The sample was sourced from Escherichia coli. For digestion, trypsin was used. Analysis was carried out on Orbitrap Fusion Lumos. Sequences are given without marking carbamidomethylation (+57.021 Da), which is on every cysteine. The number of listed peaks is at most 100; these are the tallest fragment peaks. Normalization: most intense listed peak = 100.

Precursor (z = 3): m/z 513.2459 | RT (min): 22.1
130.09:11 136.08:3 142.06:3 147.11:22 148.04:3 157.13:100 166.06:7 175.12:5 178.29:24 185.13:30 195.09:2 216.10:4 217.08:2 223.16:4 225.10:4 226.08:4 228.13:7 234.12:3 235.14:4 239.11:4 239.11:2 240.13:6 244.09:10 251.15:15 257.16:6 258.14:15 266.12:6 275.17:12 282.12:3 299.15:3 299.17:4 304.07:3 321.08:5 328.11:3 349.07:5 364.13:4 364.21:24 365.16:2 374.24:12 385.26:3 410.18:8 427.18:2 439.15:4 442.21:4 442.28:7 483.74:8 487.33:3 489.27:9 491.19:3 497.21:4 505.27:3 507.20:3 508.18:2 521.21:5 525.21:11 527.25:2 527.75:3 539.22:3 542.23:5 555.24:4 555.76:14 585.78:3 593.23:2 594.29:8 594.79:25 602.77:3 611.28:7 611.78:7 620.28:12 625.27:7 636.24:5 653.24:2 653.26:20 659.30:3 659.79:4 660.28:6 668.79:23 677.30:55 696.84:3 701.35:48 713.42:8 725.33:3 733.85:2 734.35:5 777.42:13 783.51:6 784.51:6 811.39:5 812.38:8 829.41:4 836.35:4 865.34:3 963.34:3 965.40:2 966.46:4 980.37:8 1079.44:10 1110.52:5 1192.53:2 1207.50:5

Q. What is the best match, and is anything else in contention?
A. ALNEGSHQPDDVQK
Confidence in the match: very strong

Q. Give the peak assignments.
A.
| m/z | ion |
|---|---|
| 130.09 | y1-17 |
| 147.11 | y1 |
| 157.13 | a2 |
| 185.13 | b2 |
| 216.10 | internal NE-28 |
| 225.10 | internal SH |
| 226.08 | internal NE-18 |
| 228.13 | internal LN |
| 244.09 | internal NE |
| 257.16 | y2-18 |
| 258.14 | y2-17 |
| 266.12 | internal HQ |
| 275.17 | y2 |
| 282.12 | internal GSH |
| 299.17 | b3 |
| 328.11 | internal PDD |
| 374.24 | y3 |
| 410.18 | internal GSHQ |
| 427.18 | internal PDDV |
| 483.74 | y8(2+) |
| 489.27 | y4 |
| 527.25 | y9(2+) |
| 527.75 | y9(2+) M+1 |
| 555.24 | b6-17 |
| 555.76 | y10(2+) |
| 611.28 | y11-18(2+) |
| 611.78 | y11-18(2+) M+1 |
| 620.28 | y11(2+) |
| 668.79 | y12-17(2+) |
| 677.30 | y12(2+) |
| 701.35 | y6 |
| 725.33 | y13-17(2+) |
| 733.85 | y13(2+) |
| 811.39 | y7-18 |
| 812.38 | y7-17 |
| 829.41 | y7 |
| 966.46 | y8 |
| 1110.52 | y10 |

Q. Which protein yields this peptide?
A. Cell division protein ZapE (zapE, P64613), residues 13 to 26.

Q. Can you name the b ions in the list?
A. b2 and b3.